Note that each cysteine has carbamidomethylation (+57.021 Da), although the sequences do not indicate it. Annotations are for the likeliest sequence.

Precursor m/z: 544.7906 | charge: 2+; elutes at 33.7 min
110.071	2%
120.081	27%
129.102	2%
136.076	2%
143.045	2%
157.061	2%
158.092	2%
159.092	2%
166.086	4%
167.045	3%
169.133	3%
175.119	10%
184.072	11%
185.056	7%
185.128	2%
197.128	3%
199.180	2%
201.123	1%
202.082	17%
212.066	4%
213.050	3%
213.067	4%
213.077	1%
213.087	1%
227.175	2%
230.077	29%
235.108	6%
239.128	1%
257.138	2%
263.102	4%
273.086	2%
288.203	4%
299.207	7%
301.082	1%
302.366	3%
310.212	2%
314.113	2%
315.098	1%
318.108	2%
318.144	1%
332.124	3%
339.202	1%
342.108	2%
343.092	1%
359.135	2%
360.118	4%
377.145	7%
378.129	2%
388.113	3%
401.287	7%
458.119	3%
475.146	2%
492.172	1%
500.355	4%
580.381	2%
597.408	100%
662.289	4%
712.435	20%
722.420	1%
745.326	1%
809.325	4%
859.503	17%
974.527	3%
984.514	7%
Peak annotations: y1 +R 175.12, y2 +L 288.20, y3 +L 401.29, y4 +V 500.36, y5 +P 597.41, y5(2+) 299.21, y6 +D 712.44, y7 +F 859.50, y8 +D 974.53, b2 +ND 230.08, b3 +F 377.15, b4 +D 492.17, y1-NH3 158.09, y5-NH3 580.38, b2-H2O 212.07, b2-NH3 213.05, b3-H2O 359.14, b3-NH3 360.12, b4-NH3 475.15, a2 202.08, int(PV-CO) 169.13, int(PV) 197.13, int(LL-CO) 199.18, int(DP) 213.09, int(LL) 227.18, int(DF-CO) 235.11, int(DF) 263.10, int(PVL) 310.21, int(DFD) 378.13, imm F 120.08
Leading candidate: NDFDPVLLR, confident
Modifications: none
Formula: C49H77N13O15
Precursor error: +0.4 ppm
Bond coverage: 8 of 8
Protein: DNA-directed RNA polymerase subunit alpha (rpoA, Q5ZYL8)
Observed mass: 1087.567 Da
Order taken from the database: none

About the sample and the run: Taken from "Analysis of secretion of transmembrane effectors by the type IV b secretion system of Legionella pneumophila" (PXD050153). Species: Legionella pneumophila. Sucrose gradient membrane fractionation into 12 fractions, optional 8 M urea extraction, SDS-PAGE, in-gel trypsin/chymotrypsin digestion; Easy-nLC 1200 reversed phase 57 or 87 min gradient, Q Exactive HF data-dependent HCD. The peptides come from proteins digested with trypsin. How were the ions fragmented? By HCD.